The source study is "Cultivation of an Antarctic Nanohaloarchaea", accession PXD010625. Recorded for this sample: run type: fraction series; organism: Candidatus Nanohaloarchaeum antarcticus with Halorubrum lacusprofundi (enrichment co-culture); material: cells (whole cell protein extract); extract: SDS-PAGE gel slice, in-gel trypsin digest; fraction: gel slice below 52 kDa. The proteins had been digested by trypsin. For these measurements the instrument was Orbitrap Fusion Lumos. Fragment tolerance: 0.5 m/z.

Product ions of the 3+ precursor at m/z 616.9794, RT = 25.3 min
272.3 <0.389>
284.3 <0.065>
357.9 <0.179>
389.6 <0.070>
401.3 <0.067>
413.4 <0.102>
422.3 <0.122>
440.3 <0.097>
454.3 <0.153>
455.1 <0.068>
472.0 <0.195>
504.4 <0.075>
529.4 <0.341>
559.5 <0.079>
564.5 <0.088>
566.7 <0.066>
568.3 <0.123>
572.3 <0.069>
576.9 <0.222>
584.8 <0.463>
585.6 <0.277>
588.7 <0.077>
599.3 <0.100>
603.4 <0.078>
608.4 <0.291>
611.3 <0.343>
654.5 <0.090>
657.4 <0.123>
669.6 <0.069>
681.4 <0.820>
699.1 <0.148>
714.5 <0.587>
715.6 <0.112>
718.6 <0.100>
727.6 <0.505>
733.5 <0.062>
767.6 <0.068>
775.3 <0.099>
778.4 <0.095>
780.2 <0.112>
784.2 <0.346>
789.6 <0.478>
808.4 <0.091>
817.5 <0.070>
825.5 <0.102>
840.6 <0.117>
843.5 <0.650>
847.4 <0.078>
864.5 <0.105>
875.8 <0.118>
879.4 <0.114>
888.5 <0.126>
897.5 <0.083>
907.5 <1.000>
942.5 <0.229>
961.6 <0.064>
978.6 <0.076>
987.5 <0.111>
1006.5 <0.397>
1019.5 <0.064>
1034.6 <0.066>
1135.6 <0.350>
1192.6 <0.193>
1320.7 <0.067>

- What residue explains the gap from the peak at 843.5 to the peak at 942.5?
  The spacing comes out at 99.0. That corresponds to valine (V), residue mass 99.1.

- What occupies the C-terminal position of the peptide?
  R, that is, arginine.

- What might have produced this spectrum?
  {"VFRYDPEVEGKQEPR": "99%"}

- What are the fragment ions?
  272.3  y2+
357.9  y6++ or y9+++
401.3  y3+
413.4  y7-H2O++
422.3  y7++
454.3  b7++
472.0  y8++
529.4  y4+
568.3  b9++
584.8  y10++
611.3  precursor-H2O+++
657.4  y5+
681.4  b5+
714.5  y6+
715.6  y6+ isotope
778.4  b6+
789.6  b13++
825.5  y7-H2O+
843.5  y7+
875.8  y14++
907.5  b7+
942.5  y8+
1006.5  b8+
1135.6  b9+
1192.6  b10+
1320.7  b11+

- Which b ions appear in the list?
  b5, b6, b7, b8, b9, b10, b11 and b13.

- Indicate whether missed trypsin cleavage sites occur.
  Missed after R3 and K11; count 2.

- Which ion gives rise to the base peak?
  It is b7+ at m/z 907.5: the first 7 residues (VFRYDPE), charge 1+.

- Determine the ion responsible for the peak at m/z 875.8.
  m/z 875.8 corresponds to y14++, i.e. the last 14 residues (FRYDPEVEGKQEPR), charge 2+.